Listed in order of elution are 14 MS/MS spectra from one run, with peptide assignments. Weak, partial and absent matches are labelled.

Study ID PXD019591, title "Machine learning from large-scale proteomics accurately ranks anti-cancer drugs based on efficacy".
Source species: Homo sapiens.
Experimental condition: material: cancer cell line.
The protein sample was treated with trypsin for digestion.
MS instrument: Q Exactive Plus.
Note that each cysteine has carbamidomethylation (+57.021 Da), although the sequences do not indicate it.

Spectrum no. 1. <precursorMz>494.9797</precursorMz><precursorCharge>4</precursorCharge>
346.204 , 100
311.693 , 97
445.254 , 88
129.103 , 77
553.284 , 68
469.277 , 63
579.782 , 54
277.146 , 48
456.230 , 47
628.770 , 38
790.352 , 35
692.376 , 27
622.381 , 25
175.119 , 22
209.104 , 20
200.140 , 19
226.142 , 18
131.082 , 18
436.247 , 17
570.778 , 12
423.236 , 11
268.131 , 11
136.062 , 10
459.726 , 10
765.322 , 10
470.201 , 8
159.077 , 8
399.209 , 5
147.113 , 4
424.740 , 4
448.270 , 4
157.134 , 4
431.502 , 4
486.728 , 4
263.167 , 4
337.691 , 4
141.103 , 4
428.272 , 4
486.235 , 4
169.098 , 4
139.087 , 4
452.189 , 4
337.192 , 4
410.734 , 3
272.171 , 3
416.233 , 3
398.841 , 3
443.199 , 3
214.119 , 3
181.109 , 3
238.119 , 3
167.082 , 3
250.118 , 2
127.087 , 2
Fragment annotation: y1 +R (175.119), y3 +SH (399.209), y4 +G (456.230), y5 +P (553.284), y5 2+ (277.146), b2 +HA (209.104), b5 +SSS (470.201), b12 2+ (628.770), b5-H2O (452.189), b8-H3PO4 (765.322), b12-H3PO4 2+ (579.782), a2 (181.109)
First choice: HASSSPES(ph)PKPAPAPGSHR, probability 0.65; HASSS(ph)PESPKPAPAPGSHR, probability 0.15; HAS(ph)SSPESPKPAPAPGSHR, probability 0.05
Taxon: Homo sapiens

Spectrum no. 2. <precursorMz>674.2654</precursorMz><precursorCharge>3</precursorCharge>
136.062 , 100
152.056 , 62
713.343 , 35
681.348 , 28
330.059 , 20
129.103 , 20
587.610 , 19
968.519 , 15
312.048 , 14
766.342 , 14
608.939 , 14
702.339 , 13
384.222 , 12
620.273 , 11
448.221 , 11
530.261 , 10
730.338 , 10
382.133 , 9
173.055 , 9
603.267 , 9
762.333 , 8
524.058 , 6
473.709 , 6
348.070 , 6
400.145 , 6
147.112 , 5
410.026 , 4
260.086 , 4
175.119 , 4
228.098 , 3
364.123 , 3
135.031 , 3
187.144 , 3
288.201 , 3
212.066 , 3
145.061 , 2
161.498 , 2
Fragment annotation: y1 +K (147.112), y4 +PGM(ox) (448.221), y8 (766.342), y14 2+ (762.333), b2 +DG (173.055), b3 +S (260.086), y1-H2O (129.103), y4-CH4SO (384.222), y8-CH4SO (702.339), y14-H3PO4 2+ (713.343), y14-CH4SO 2+ (730.338), b5-H3PO4 (400.145), a2 (145.061)
First choice: DGSGT(ph)PSRHS(ph)LSGSSPGM(ox)K, probability 0.40; DGSGT(ph)PS(ph)RHSLSGSSPGM(ox)K, probability 0.30; DGSGT(ph)PSRHSLSGSS(ph)PGM(ox)K, probability 0.10

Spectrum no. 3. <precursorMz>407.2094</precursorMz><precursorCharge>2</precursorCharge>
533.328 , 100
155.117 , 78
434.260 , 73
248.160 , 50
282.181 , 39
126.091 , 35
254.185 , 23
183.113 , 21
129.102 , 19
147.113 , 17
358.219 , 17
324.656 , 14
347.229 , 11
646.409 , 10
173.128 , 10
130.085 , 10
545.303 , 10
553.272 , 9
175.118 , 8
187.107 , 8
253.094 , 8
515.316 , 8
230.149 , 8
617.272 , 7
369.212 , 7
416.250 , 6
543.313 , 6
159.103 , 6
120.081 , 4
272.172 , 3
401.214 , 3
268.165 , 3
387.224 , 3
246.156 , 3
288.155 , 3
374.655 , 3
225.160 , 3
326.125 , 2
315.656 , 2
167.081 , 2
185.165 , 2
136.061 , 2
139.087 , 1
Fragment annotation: y1 +K (147.113), y2 +T (248.160), y3 +V (347.229), y4 +S (434.260), y5 +V (533.328), y6 +L (646.409), y1-H2O (129.102), y1-NH3 (130.085), y2-H2O (230.149), y4-H2O (416.250), y5-H2O (515.316), b2-H3PO4 (183.113), b3-H3PO4 (282.181), b4-H3PO4 (369.212), a2 (253.094), precursor-H3PO4 2+ (358.219), internal VS (187.107), internal SVT (288.155), internal VSVT (387.224)
First choice: S(ph)LVSVTK, probability 0.99
Formula: C32H61N8O14P
Calculated mass: 812.4045 Da

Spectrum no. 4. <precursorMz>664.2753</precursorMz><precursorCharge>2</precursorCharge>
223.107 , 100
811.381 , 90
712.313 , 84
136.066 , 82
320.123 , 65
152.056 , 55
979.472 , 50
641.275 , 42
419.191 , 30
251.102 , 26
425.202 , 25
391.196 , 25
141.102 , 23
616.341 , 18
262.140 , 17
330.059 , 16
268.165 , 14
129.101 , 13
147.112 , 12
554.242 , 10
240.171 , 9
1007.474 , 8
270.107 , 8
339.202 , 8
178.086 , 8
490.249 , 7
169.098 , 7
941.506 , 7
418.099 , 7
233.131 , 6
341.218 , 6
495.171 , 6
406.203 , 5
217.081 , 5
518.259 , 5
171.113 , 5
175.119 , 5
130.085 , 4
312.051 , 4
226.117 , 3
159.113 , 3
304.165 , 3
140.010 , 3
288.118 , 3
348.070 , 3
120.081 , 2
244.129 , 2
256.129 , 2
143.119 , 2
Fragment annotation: y1 +K (147.112), y2 +D (262.140), y3 +Y (425.202), y4 +E (554.242), y5 +S (641.275), y6 +A (712.313), y7 +V (811.381), b2 +SY (251.102), b3 +S(ph) (418.099), y1-H2O (129.101), y1-NH3 (130.085), y2-H2O (244.129), y9-H3PO4 (979.472), b3-H3PO4 (320.123), b4-H3PO4 (419.191), b5-H3PO4 (518.259), a2 (223.107), internal VA-CO (143.119), internal VA (171.113), internal SE (217.081), internal ASE-H2O (270.107), internal ASE (288.118), internal SEYD (495.171)
First choice: SYS(ph)VVASEYDK, probability 0.99
Formula: C55H83N12O24P
Calculated mass: 1326.5381 Da
Taxon: Homo sapiens

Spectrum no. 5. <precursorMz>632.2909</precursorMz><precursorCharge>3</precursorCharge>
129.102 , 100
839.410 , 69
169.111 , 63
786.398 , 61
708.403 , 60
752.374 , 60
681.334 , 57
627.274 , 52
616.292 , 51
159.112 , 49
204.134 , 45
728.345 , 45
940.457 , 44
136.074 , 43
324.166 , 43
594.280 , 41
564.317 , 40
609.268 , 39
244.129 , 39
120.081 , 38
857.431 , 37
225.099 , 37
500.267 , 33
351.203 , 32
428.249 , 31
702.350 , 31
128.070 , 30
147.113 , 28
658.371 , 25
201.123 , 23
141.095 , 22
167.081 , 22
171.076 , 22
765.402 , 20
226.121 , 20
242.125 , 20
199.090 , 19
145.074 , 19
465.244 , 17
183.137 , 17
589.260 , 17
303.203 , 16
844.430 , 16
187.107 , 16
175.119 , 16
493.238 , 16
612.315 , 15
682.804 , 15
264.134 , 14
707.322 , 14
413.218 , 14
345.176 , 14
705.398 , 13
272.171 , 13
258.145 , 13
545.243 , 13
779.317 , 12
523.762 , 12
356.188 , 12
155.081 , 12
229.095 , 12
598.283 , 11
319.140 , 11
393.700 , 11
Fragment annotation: y1 +K (147.113), y2 +G (204.134), y3 +F (351.203), y4 +N (465.244), y5 +F (612.315), y6 +S(ph) (779.317), b3 +KTD (345.176), b6 +PSS (616.292), b8 +LG (786.398), b8 2+ (393.700), b9 +A (857.431), y1-H2O (129.102), y2-NH3 (187.107), y6-H3PO4 (681.334), y7-H3PO4 (752.374), b6-H2O (598.283), b7-H2O 2+ (356.188), internal SLG (258.145), internal NFG (319.140), immonium F (120.081)
First choice: KTDPSSLGATSAS(ph)FNFGK, probability 0.99
Formula: C79H124N21O31P
Calculated mass: 1893.8510 Da
Taxon: Homo sapiens

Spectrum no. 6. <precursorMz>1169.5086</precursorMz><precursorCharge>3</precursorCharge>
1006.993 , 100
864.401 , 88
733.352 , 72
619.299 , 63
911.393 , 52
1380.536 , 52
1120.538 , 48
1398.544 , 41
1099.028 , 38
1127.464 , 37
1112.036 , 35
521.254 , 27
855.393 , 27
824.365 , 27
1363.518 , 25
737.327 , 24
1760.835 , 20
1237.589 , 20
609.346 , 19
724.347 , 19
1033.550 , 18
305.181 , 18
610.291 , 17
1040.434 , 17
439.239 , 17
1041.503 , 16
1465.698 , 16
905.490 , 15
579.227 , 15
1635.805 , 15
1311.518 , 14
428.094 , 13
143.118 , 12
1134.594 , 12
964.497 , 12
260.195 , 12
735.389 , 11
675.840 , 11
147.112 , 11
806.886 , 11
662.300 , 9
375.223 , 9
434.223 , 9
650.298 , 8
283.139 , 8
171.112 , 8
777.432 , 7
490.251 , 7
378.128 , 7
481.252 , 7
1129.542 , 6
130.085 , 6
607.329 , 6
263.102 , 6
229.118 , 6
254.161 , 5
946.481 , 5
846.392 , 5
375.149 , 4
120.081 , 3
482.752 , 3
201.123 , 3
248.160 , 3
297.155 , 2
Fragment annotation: y1 +K (147.112), y2 +T (248.160), y3 +G (305.181), y4 +E (434.223), y5 +S (521.254), y6 +E (650.298), y7 +S (737.327), y8 +S (824.365), y9 +S (911.393), y10 +E (1040.434), y11 +S (1127.464), b2 +VA (171.112), b6 (609.346), b8 +PA (777.432), b9 +Q (905.490), b11 +GA (1033.550), b12 +T (1134.594), b17 (1635.805), y1-NH3 (130.085), y13-H3PO4 (1311.518), y14-H3PO4 (1398.544), a2 (143.118), internal PGQ (283.139), internal PAQ (297.155), internal TGTD (375.149), internal DFD (378.128), internal PGQR (439.239), internal PGQRPA (607.329), immonium F (120.081)
First choice: VAPGQRPAQGATGTDLDFDLSS(ph)DSESSSESEGTK, probability 0.80; VAPGQRPAQGATGTDLDFDLS(ph)SDSESSSESEGTK, probability 0.15
Taxon: Homo sapiens

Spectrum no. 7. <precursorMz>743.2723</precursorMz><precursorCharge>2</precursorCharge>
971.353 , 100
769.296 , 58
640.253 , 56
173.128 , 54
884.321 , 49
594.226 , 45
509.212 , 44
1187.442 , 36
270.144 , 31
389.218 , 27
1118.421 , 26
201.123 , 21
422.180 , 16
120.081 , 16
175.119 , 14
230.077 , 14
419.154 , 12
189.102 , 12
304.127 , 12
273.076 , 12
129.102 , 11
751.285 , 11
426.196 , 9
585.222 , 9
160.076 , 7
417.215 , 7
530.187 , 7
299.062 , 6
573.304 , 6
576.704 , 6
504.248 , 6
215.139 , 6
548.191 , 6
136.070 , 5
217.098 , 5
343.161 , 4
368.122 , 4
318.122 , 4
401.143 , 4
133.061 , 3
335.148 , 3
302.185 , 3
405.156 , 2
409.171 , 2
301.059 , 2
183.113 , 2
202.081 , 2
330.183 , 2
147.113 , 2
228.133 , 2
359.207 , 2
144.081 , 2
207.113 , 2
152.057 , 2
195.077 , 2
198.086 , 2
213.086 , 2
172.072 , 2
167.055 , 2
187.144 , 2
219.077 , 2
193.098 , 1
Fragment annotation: y1 +R (175.119), y2 +C (335.148), y3 +S (422.180), y4 +S (509.212), y5 +M (640.253), y6 +E (769.296), y7 +D (884.321), y8 +S (971.353), y9 +F (1118.421), b2 +SL (201.123), b3 +S(ph) (368.122), y2-NH3 (318.122), y3-NH3 (405.156), y6-H2O (751.285), y10-H3PO4 (1187.442), y10-H3PO4 2+ (594.226), b2-H2O (183.113), b3-H3PO4 (270.144), b4-H3PO4 (417.215), b5-H3PO4 (504.248), a2 (173.128), immonium F (120.081)
First choice: SLS(ph)FSDEMSSCR, probability 0.99
Formula: C55H89N16O26PS2
Calculated mass: 1484.5313 Da
Taxon: Homo sapiens

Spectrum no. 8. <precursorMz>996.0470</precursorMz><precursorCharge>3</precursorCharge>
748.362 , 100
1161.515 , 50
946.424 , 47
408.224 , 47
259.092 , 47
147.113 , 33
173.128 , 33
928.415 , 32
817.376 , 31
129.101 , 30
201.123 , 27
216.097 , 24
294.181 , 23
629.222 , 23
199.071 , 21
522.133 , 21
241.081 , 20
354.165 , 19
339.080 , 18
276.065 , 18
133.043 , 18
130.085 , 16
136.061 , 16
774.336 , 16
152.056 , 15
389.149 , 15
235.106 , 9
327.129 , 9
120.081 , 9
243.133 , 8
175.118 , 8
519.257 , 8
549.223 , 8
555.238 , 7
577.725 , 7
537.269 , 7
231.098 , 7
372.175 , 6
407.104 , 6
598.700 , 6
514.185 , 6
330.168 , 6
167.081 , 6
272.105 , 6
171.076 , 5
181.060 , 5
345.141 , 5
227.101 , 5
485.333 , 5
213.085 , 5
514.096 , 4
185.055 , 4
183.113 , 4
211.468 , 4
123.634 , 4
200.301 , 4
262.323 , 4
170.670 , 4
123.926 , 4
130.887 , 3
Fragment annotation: y1 +K (147.113), y2 +F (294.181), y3 +N (408.224), y4 +E (537.269), y6 +PN (748.362), b2 +EE (259.092), b3 +I (372.175), y1-H2O (129.101), y1-NH3 (130.085), y4-H2O (519.257), y7-H3PO4 (817.376), y8-H3PO4 (946.424), y9-H2O 2+ (577.725), y10-H3PO4 (1161.515), b2-H2O (241.081), b3-H2O (354.165), b5-H2O (629.222), a2 (231.098), internal SL-CO (173.128), internal SL-H2O (183.113), internal SL (201.123), internal SQ (216.097), internal EI (243.133), internal CD (276.065), internal ESQ-H2O (327.129), internal SLE (330.168), internal ESQ (345.141), internal ICD (389.149), internal CDM (407.104), internal CDMD (522.133), immonium F (120.081), immonium C(cam) (133.043)
First choice: EEICDMDSSEAMSLESQES(ph)PNENFK, probability 0.90
Formula: C116H181N30O54PS3
Calculated mass: 2985.1239 Da
Taxon: Homo sapiens

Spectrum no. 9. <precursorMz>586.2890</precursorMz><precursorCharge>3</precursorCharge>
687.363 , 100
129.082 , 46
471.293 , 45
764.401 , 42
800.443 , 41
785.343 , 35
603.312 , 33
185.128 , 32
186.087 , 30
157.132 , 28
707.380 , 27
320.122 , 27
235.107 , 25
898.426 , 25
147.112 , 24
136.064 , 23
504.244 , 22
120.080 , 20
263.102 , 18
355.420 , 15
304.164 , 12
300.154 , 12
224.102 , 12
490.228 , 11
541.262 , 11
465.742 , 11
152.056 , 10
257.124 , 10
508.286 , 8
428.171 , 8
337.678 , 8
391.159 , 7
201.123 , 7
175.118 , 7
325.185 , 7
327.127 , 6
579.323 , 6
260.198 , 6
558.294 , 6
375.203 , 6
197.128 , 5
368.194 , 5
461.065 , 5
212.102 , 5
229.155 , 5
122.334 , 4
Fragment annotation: y1 +K (147.112), y2 +I (260.198), y6 (785.343), y7 +L (898.426), b2 +LA (185.128), b3 +D (300.154), b5 +FG (504.244), b6 +V (603.312), y4-H3PO4 (471.293), y6-H3PO4 (687.363), y7-H3PO4 (800.443), a2 (157.132), internal GQ (186.087), internal DF-CO (235.107), internal AGQ (257.124), internal DF (263.102), internal FGV (304.164), internal DFG (320.122), internal FGVA (375.203), internal ADFG (391.159), immonium F (120.080)
First choice: LADFGVAGQLTDT(ph)QIK, probability 0.95
Formula: C74H122N19O28P
Calculated mass: 1755.8444 Da

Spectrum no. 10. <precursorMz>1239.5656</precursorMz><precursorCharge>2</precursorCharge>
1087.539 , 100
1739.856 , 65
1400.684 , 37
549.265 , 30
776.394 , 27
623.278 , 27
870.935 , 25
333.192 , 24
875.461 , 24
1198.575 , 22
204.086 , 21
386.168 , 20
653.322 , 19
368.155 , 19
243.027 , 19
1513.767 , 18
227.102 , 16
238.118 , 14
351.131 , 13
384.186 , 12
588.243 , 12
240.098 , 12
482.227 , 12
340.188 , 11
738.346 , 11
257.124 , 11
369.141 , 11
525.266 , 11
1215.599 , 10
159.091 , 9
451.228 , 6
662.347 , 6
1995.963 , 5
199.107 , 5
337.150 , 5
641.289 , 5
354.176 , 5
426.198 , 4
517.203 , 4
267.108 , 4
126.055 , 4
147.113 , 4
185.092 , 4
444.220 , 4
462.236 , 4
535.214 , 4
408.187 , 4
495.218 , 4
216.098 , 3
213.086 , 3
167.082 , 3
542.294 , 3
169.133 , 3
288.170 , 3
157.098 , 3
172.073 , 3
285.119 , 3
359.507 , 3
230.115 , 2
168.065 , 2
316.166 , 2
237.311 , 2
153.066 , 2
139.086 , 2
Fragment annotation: y1 +K (147.113), y2 +W (333.192), y3 +E (462.236), y4 +S (549.265), y5 +I (662.347), y6 +N (776.394), y7 +V (875.461), y9 +PD (1087.539), y10 +Q (1215.599), y12 +GQ (1400.684), y13 +L (1513.767), y15 +PE (1739.856), b2 +QS (216.098), y2-NH3 (316.166), y3-H2O (444.220), y10-NH3 (1198.575), b3-H2O (285.119), b4-H3PO4 (386.168), b7-H3PO4 (641.289), b8-H3PO4 (738.346), internal PS-CO (157.098), internal PS-H2O (167.082), internal PS (185.092), internal PE-CO (199.107), internal PD (213.086), internal PE (227.102), internal QQ (257.124), internal PEL (340.188), internal QQP (354.176), internal PDVN (426.198), internal PSAPE (482.227), internal PELGQ (525.266), internal PELGQQ (653.322), immonium W (159.091)
First choice: QSST(ph)PSAPELGQQPDVNISEWK, probability 0.65; QSS(ph)TPSAPELGQQPDVNISEWK, probability 0.20; QSSTPS(ph)APELGQQPDVNISEWK, probability 0.15
Taxon: Homo sapiens

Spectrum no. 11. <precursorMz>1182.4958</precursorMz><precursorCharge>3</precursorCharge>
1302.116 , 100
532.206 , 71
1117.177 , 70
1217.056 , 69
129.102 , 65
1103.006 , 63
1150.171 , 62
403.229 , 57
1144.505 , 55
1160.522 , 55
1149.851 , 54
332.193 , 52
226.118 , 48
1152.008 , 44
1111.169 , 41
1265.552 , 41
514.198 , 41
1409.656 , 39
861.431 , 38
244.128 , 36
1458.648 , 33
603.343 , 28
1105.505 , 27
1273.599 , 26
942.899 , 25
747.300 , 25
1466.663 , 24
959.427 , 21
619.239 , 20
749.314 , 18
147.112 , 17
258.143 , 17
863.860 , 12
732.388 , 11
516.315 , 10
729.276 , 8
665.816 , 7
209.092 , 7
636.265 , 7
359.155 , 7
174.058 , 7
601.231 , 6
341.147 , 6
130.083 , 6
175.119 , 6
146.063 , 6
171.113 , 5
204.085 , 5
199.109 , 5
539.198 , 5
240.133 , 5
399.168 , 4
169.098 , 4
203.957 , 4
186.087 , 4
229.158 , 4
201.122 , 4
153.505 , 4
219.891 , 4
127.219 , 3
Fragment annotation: y1 +K (147.112), y3 +GQ (332.193), y4 +A (403.229), y5 +L (516.315), y6 +S (603.343), y7 +E (732.388), y8 +E (861.431), y10 +ED (1105.505), b1 +(ac)-M (174.058), b3 2+ +DK (209.092), b4 +D (532.206), b5 +S (619.239), b6 +Q (747.300), y1-H2O (129.102), y2-NH3 (258.143), y9-NH3 (959.427), y12-H3PO4 2+ (665.816), y13-H3PO4 2+ (749.314), y16-H3PO4 2+ (863.860), y18-H3PO4 2+ (942.899), y28-H3PO4 2+ (1458.648), b3-H2O (399.168), b4-H2O (514.198), b5-H2O (601.231), a1 (146.063), internal GL (171.113), internal QG (186.087), internal SL (201.122), internal DK (244.128), internal DKD (359.155)
First choice: (ac)-MDKDSQGLLDSSLMASGTAS(ph)RS(ph)EDEESLAGQK, probability 0.85
Formula: C135H227N39O64P2S2
Calculated mass: 3544.4624 Da
Taxon: Homo sapiens

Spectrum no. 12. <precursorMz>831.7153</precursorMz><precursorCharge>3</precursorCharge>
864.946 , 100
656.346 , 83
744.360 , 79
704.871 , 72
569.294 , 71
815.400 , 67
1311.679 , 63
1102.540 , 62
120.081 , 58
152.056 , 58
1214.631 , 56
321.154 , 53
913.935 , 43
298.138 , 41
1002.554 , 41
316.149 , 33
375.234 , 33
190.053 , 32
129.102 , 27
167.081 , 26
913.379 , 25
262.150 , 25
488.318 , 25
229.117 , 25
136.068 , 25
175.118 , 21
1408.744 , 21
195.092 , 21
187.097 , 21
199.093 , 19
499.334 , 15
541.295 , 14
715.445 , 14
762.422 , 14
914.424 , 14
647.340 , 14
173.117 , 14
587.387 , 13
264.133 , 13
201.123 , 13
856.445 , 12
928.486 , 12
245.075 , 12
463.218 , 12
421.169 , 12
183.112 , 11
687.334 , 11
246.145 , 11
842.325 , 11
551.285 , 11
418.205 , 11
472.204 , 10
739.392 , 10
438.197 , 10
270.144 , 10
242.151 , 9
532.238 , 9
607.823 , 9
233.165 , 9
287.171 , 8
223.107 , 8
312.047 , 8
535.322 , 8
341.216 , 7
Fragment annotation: y1 +R (175.118), y2 +S (262.150), y3 +I (375.234), y4 +I (488.318), y5 +V (587.387), y6 +Q (715.445), y9 +GTE (1002.554), y11 +PD (1214.631), y11 2+ (607.823), y12 +P (1311.679), y12 2+ (656.346), y13 +P (1408.744), y13 2+ (704.871), y17 2+ (913.935), y12-H2O 2+ (647.340), y14-H3PO4 2+ (739.392), y17-H3PO4 2+ (864.946), b6-H3PO4 (569.294), internal SL-H2O (183.112), internal SL (201.123), internal QVI (341.216)
First choice: GESLS(ph)LPGPS(ph)PPPDGTEQVIISR, probability 0.50; GES(ph)LSLPGPS(ph)PPPDGTEQVIISR, probability 0.50
Taxon: Homo sapiens

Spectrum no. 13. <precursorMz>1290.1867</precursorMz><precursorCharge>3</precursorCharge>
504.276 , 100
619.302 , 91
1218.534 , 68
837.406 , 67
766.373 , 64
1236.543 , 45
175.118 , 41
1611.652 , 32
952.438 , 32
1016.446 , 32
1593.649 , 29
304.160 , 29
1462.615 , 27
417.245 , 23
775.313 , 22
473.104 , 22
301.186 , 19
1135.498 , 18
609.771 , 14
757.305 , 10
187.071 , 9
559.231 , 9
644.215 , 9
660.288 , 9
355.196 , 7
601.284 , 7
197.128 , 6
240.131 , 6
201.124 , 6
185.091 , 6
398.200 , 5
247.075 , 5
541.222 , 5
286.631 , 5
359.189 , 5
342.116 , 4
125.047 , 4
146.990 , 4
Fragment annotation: y1 +R (175.118), y2 +E (304.160), y3 +L (417.245), y4 +S (504.276), y5 +D (619.302), y6 +F (766.373), y7 +A (837.406), y8 +D (952.438), b2 +LS (201.124), b6 (559.231), b7 +T (660.288), b8 +D (775.313), b11 +LGA (1016.446), y5-H2O (601.284), y10-H3PO4 (1135.498), y11-H3PO4 (1236.543), y14-H3PO4 (1611.652), b3-H2O (240.131), b6-H2O (541.222), b8-H2O (757.305), internal PS (185.091), internal GE (187.071), internal MD (247.075)
First choice: LSGEGDTDLGALSNDGSDDGPSVMDETS(ph)NDAFDSLER, probability 0.85
Formula: C151H235N42O73PS
Calculated mass: 3867.5426 Da
Taxon: Homo sapiens

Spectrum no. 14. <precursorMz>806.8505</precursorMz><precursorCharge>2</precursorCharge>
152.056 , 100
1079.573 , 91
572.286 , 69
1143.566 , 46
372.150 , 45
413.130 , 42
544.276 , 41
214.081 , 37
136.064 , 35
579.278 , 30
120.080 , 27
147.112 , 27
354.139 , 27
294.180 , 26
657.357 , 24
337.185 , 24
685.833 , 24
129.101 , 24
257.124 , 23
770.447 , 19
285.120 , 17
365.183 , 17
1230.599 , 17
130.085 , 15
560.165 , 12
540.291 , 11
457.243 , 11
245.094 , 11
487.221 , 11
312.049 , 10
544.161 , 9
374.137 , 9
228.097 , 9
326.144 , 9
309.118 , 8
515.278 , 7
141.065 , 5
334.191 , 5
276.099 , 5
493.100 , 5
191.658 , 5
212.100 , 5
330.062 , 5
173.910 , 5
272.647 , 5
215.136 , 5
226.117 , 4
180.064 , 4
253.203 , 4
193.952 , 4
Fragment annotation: y1 +K (147.112), y2 +F (294.180), y3 +Y (457.243), y4 +S (544.276), y5 +L (657.357), y6 +L (770.447), y9 +PM(ox)E (1143.566), y9 2+ (572.286), y10 +S (1230.599), y1-H2O (129.101), y1-NH3 (130.085), y9-CH4SO (1079.573), y9-CH4SO 2+ (540.291), y12-H3PO4 2+ (685.833), b3-H3PO4 (214.081), b4-H3PO4 (285.120), b5-H3PO4 (372.150), internal PM(ox) (245.094), internal PM(ox)E (374.137), internal PM(ox)EL (487.221), immonium F (120.080)
First choice: SGS(ph)ASPM(ox)ELLSYFK, probability 0.90
Formula: C68H106N15O26PS
Calculated mass: 1611.6892 Da
Taxon: Homo sapiens